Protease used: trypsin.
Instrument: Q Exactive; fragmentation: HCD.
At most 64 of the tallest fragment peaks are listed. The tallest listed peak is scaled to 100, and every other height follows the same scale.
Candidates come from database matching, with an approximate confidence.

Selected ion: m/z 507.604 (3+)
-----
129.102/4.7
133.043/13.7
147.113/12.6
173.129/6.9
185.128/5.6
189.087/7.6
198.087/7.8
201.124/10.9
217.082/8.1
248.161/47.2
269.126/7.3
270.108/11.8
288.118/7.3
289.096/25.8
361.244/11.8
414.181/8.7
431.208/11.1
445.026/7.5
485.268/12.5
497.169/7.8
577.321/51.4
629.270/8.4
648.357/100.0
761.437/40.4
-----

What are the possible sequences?
1. AGC[+57.0215]AVTSLLASELTK (0.99)

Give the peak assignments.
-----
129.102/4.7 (y1-H2O)
133.043/13.7 (Imm-C(cam))
147.113/12.6 (y1)
173.129/6.9 (int(VT-CO))
185.128/5.6 (int(LA))
189.087/7.6 (int(TS))
198.087/7.8 (?)
201.124/10.9 (int(VT))
217.082/8.1 (int(SE))
248.161/47.2 (y2)
269.126/7.3 (?)
270.108/11.8 (int(ASE-H2O))
288.118/7.3 (int(ASE))
289.096/25.8 (b3)
361.244/11.8 (y3)
414.181/8.7 (?)
431.208/11.1 (?)
445.026/7.5 (?)
485.268/12.5 (?)
497.169/7.8 (?)
577.321/51.4 (y5)
629.270/8.4 (b7-H2O)
648.357/100.0 (y6)
761.437/40.4 (y7)
-----

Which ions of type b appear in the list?
b3.

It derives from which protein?
Protein diaphanous homolog 1 (DIAPH1, O60610), residues 1225 to 1239.

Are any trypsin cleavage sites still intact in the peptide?
No site was missed.